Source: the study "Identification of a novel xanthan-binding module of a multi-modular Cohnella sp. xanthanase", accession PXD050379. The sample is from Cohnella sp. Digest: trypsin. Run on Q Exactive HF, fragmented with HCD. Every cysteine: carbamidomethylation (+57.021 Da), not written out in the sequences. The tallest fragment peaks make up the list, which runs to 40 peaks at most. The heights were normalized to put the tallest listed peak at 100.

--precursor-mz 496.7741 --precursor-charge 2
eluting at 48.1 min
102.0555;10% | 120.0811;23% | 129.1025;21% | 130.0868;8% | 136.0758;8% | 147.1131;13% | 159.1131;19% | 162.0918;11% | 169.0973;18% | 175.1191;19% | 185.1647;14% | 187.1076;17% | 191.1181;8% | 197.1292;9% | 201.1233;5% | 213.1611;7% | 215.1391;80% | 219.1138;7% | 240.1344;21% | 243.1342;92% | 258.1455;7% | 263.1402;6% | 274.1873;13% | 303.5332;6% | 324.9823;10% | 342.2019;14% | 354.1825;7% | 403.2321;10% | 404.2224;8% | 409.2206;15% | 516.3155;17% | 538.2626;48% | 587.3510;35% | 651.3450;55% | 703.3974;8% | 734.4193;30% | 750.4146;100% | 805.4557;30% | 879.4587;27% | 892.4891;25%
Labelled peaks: 175.1191: y1 | 409.2206: y3 | 538.2626: y4 | 651.3450: y5 | 750.4146: y6 | 879.4587: y7 | 243.1342: b2 | 342.2019: b3 | 215.1391: a2 | 185.1647: VI-28 internal | 213.1611: VI internal | 102.0555: imm(E) | 120.0811: imm(F)
Rank 1: LEVIESFR (very high)
Mods: none | Chemical formula: C45H73N11O14 | Calculated monoisotopic mass: 991.5338 Da | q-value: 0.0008 | Precursor neutral mass: 991.534 Da | Stretches of unproven order: S6-F7